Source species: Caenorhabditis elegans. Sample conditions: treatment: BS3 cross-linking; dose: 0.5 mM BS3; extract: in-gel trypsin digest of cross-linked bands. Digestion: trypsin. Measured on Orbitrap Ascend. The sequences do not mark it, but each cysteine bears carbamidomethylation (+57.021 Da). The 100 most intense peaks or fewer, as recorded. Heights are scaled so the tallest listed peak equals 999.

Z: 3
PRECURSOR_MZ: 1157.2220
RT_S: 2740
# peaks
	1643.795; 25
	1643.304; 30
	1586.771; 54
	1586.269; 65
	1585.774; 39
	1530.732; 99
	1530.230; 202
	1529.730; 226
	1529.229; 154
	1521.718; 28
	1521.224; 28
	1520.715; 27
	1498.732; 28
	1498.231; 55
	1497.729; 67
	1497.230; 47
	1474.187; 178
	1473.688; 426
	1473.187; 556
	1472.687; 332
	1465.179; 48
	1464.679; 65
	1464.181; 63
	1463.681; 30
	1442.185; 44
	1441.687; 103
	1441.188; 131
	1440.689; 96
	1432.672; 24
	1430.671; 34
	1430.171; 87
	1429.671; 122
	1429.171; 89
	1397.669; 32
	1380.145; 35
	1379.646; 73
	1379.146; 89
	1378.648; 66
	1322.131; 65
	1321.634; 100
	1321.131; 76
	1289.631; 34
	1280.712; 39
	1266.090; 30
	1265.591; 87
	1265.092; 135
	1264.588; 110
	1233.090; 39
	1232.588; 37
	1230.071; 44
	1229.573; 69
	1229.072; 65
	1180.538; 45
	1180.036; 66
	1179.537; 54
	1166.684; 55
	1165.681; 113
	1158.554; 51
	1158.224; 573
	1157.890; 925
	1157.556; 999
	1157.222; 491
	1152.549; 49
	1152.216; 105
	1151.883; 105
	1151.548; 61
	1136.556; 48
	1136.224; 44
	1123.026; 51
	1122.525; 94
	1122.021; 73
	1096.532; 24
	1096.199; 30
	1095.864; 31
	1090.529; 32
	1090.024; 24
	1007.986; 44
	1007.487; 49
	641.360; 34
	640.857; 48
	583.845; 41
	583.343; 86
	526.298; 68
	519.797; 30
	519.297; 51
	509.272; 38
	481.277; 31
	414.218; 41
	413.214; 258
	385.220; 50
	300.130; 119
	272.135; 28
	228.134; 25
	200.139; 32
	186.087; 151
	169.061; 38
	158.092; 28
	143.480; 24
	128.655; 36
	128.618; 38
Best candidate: NANLISTDIAVDNDVNM(+15.99)EEDDKPGPSRPATVR
Match confidence: confident, 99%
Alternative assignments: nothing close
Modifications: oxidation on M17
Elemental formula: C142H233N43O56S
Monoisotopic mass: 3468.6427 Da
Error: +0.4 ppm
Backbone bonds with an ion: 16 of 31
From protein: Condensin complex subunit capg-1 (capg-1, G5EFJ4)
Protein positions: 1055-1086
Residues whose order the peaks leave open: N1-A2, N13-D14, V15-D20, P23-R27, P28-R32
Fragment annotation: 158.092 [a2], 169.061 [b2-17], 186.087 [b2], 200.139 [internal NL-28], 228.134 [internal NL], 272.135 [a3], 300.130 [b3], 385.220 [y7-17(2+)], 413.214 [b4], 414.218 [b4 M+1], 509.272 [b5-17], 519.297 [y10(2+)], 519.797 [y10(2+) M+1], 526.298 [b5], 583.343 [y11(2+)], 583.845 [y11(2+) M+1], 640.857 [y12(2+)], 641.360 [y12(2+) M+1], 1007.487 [y18(2+)], 1007.986 [y18(2+) M+1], 1090.024 [y20-64(2+)], 1090.529 [y20-64(2+) M+1], 1122.021 [y20(2+)], 1122.525 [y20(2+) M+1], 1123.026 [y20(2+) M+2], 1151.548 [p-17(3+)], 1151.883 [p-17(3+) M+1], 1152.216 [p-17(3+) M+2], 1152.549 [p-17(3+) M+3], 1157.222 [p(3+)], 1157.556 [p(3+) M+1], 1157.890 [p(3+) M+2], 1158.224 [p(3+) M+3], 1165.681 [y11], 1166.684 [y11 M+1], 1179.537 [y21(2+)], 1180.036 [y21(2+) M+1], 1180.538 [y21(2+) M+2], 1229.072 [y22(2+)], 1229.573 [y22(2+) M+1], 1230.071 [y22(2+) M+2], 1232.588 [y23-64(2+)], 1233.090 [y23-64(2+) M+1], 1264.588 [y23(2+)], 1265.092 [y23(2+) M+1], 1265.591 [y23(2+) M+2], 1266.090 [y23(2+) M+3], 1280.712 [y12], 1321.131 [y24(2+)], 1321.634 [y24(2+) M+1], 1322.131 [y24(2+) M+2], 1378.648 [y25(2+)], 1379.146 [y25(2+) M+1], 1379.646 [y25(2+) M+2], 1380.145 [y25(2+) M+3], 1429.171 [y26(2+)], 1429.671 [y26(2+) M+1], 1430.171 [y26(2+) M+2], 1430.671 [y26(2+) M+3], 1440.689 [y27-64(2+)], 1441.188 [y27-64(2+) M+1], 1441.687 [y27-64(2+) M+2], 1442.185 [y27-64(2+) M+3], 1463.681 [y27-18(2+)], 1464.181 [b27(2+)], 1464.679 [b27(2+) M+1], 1465.179 [b27(2+) M+2], 1472.687 [y27(2+)], 1473.187 [y27(2+) M+1], 1473.688 [y27(2+) M+2], 1474.187 [y27(2+) M+3], 1497.230 [y28-64(2+)], 1497.729 [y28-64(2+) M+1], 1498.231 [y28-64(2+) M+2], 1498.732 [y28-64(2+) M+3], 1529.229 [y28(2+)], 1529.730 [y28(2+) M+1], 1530.230 [y28(2+) M+2], 1530.732 [y28(2+) M+3], 1585.774 [y29(2+)], 1586.269 [y29(2+) M+1], 1586.771 [y29(2+) M+2]